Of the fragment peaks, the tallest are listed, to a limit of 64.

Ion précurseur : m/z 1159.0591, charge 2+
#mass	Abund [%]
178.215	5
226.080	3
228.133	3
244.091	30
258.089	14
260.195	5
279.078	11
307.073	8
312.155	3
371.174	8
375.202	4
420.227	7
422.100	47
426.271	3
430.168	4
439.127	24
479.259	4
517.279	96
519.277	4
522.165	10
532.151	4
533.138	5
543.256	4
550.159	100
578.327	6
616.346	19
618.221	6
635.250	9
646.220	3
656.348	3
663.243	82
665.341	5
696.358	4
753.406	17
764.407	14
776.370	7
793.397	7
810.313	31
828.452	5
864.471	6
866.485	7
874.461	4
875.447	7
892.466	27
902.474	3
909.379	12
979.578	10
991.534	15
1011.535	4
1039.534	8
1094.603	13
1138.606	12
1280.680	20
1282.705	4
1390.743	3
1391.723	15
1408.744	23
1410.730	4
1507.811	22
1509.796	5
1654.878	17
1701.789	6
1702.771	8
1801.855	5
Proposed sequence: C[+39.9949]YDQLFVQWDLLHVPC[+57.0215]LK (moderate)
Ion assignments:
260.195  y_2
420.227  y_3
517.279  y_4
616.346  y_5
753.406  y_6
866.485  y_7
979.578  y_8
1094.603  y_9
1280.680  y_10
1408.744  y_11
1507.811  y_12
1654.878  y_13
307.073  b_2
422.100  b_3
550.159  b_4
663.243  b_5
810.313  b_6
909.379  b_7
1701.789  b_13
1390.743  y_11-H2O
1391.723  y_11-NH3
696.358  y_11-NH3++
532.151  b_4-H2O
533.138  b_4-NH3
646.220  b_5-NH3
279.078  a_2
522.165  a_4
635.250  a_5
228.133  internal-VQ
244.091  internal-DQ
258.089  internal-PC[+57.0215]
371.174  internal-PC[+57.0215]L
375.202  internal-FVQ
430.168  internal-QWD
479.259  internal-DLLH
543.256  internal-QWDL

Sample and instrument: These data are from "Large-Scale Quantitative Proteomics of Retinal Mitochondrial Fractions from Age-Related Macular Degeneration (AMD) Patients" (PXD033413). The sample was taken from Homo sapiens. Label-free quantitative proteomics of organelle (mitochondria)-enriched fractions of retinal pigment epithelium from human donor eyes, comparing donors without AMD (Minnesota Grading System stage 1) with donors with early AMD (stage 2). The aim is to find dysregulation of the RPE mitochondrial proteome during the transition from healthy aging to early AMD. Sample conditions: material: retinal pigment epithelium, organelle-enriched fraction; clinical group: early AMD (Minnesota Grading System stage 2). Cleavage enzyme: trypsin. What were the spectra measured on? Orbitrap Fusion Lumos.